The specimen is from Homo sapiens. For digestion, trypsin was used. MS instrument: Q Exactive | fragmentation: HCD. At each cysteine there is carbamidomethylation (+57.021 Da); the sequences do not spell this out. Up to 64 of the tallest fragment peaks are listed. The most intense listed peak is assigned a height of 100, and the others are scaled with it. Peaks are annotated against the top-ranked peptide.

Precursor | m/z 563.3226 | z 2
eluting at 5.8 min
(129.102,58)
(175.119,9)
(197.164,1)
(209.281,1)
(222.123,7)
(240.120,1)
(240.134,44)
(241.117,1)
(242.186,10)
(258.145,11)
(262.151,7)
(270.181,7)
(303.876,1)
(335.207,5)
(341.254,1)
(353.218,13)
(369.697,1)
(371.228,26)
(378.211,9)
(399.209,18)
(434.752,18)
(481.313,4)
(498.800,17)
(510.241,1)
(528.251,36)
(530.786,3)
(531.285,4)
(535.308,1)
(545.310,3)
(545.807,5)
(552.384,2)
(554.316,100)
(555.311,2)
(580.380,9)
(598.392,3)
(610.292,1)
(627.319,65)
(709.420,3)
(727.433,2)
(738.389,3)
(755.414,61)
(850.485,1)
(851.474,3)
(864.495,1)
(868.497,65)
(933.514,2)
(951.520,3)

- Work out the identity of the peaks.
  175.119 y1 +R, 262.151 y2 +S, 399.209 y3 +H, 528.251 y4 +E, 627.319 y5 +V, 755.414 y6 +K, 378.211 y6^2, 868.497 y7 +L, 434.752 y7^2, 498.800 y8^2 +K, 258.145 b2 +EK, 371.228 b3 +L, 598.392 b5 +KV, 727.433 b6 +E, 864.495 b7 +H, 951.520 b8 +S, 510.241 y4-H2O, 610.292 y5-NH3, 738.389 y6-NH3, 369.697 y6-NH3^2, 850.485 y7-H2O, 851.474 y7-NH3, 240.134 b2-H2O, 241.117 b2-NH3, 353.218 b3-H2O, 481.313 b4-H2O, 580.380 b5-H2O, 709.420 b6-H2O, 933.514 b8-H2O, 554.316 parent-H2O^2, 242.186 int(KL), 341.254 int(LKV)

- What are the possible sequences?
  EKLKVEHSR, 99%

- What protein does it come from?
  Ryanodine receptor 2 (RYR2, Q92736), residues 830 to 838.

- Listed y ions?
  y1, y2, y3, y4, y5, y6, y7 and y8.

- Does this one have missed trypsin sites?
  2; cleavage was missed after K2 and K4.